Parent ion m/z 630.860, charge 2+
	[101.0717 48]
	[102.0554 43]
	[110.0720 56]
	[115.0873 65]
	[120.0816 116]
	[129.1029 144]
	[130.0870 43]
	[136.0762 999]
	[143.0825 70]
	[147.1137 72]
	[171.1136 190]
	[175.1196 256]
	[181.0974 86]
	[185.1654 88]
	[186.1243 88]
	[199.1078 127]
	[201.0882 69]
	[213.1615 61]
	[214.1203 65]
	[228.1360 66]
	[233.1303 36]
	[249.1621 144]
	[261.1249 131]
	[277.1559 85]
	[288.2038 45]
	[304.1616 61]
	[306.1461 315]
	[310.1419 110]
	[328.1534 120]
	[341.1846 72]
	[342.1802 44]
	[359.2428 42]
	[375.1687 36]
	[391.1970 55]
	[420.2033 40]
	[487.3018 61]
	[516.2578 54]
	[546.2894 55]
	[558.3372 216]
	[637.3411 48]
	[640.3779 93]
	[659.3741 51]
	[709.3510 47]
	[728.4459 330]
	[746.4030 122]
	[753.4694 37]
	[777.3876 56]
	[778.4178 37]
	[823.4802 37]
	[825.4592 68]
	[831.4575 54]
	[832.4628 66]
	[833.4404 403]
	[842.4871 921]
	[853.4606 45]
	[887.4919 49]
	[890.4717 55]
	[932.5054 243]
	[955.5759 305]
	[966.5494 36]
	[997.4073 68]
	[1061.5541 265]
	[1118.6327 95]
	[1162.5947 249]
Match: AAYLNVAAQAIR
Certainty: firm
Next best: -
Elemental formula: C56H93N17O16 | Theoretical neutral mass: 1259.6986 Da | Bonds covered: 9 of 11 | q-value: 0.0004 | Protein's organism: Saccharomyces cerevisiae | Specificity: one end was not made by the enzyme | Order not shown by the fragments: V6-A7
Peak assignments: [(175.1196, "y1"), (288.2038, "y2"), (359.2428, "y3"), (487.3018, "y4"), (558.3372, "y5"), (728.4459, "y7"), (842.4871, "y8"), (955.5759, "y9"), (1118.6327, "y10"), (143.0825, "b2"), (306.1461, "b3"), (825.4592, "y8-NH3"), (115.0873, "a2"), (171.1136, "internal VA"), (186.1243, "internal NV-CO"), (214.1203, "internal NV"), (228.1360, "internal LN"), (249.1621, "internal YL-CO"), (277.1559, "internal YL"), (342.1802, "internal AAQA"), (391.1970, "internal YLN"), (101.0717, "immonium Q"), (136.0762, "immonium Y")]

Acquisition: The sample derives from Saccharomyces cerevisiae. Experimental condition: material: mitochondria; genotype: wild type; method: Orbitrap Exploris 480, DDA positive mode. Protease for the digest: trypsin. How were the ions fragmented? By HCD.